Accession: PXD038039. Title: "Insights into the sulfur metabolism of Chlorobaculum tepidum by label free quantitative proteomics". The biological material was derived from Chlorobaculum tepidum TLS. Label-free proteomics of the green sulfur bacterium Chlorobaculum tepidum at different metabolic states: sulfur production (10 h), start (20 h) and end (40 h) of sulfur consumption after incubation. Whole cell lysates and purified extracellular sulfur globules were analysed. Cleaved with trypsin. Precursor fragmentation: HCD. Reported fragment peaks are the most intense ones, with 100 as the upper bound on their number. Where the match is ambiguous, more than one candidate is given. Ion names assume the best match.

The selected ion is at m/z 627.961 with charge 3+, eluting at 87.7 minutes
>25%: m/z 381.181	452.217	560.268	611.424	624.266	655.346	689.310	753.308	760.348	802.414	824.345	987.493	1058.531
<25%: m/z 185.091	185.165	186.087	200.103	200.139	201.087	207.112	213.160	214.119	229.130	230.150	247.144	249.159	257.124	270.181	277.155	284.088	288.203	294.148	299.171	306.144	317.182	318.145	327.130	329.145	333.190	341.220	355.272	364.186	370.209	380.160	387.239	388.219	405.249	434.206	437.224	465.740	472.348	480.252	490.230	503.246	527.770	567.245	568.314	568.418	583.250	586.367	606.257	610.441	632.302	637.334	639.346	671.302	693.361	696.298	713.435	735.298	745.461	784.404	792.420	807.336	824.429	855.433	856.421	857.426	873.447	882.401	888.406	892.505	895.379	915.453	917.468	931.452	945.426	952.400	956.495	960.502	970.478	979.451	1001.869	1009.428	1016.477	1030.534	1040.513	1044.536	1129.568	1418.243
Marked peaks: 294.148 (y2); 381.181 (y3); 452.217 (y4); 567.245 (y5); 624.266 (y6); 753.308 (y7); 824.345 (y8); 895.379 (y9); 952.400 (y10); 1009.428 (y11); 405.249 (b3); 568.314 (b4); 655.346 (b5); 802.414 (b6); 873.447 (b7); 437.224 (b7++); 465.740 (b8++); 987.493 (b9); 1058.531 (b10); 1129.568 (b11); 230.150 (y2-CH4SO); 317.182 (y3-CH4SO); 434.206 (y4-H2O); 503.246 (y5-CH4SO); 560.268 (y6-CH4SO); 606.257 (y6-H2O); 689.310 (y7-CH4SO); 735.298 (y7-H2O); 760.348 (y8-CH4SO); 888.406 (y10-CH4SO); 945.426 (y11-CH4SO); 387.239 (b3-H2O); 388.219 (b3-NH3); 637.334 (b5-H2O); 784.404 (b6-H2O); 855.433 (b7-H2O); 856.421 (b7-NH3); 1040.513 (b10-H2O); 1030.534 (a10); 186.087 (internal AGG); 200.103 (internal GAA); 201.087 (internal AE); 249.159 (internal YI-CO); 257.124 (internal AGGA); 277.155 (internal YI); 306.144 (internal SFA); 329.145 (internal GAAE); 364.186 (internal IYS)
Suggested sequence: KYIYSFAGGAAEGDASM[+15.9949]K, 99%
Modified residues: oxidation on M17
Calculated monoisotopic mass: 1880.8615 Da
Bonds covered: 14 of 17
Protein: Pyruvate, phosphate dikinase (ppd, Q8KBV0)
Species: Chlorobaculum tepidum
Neutral mass: 1880.861 Da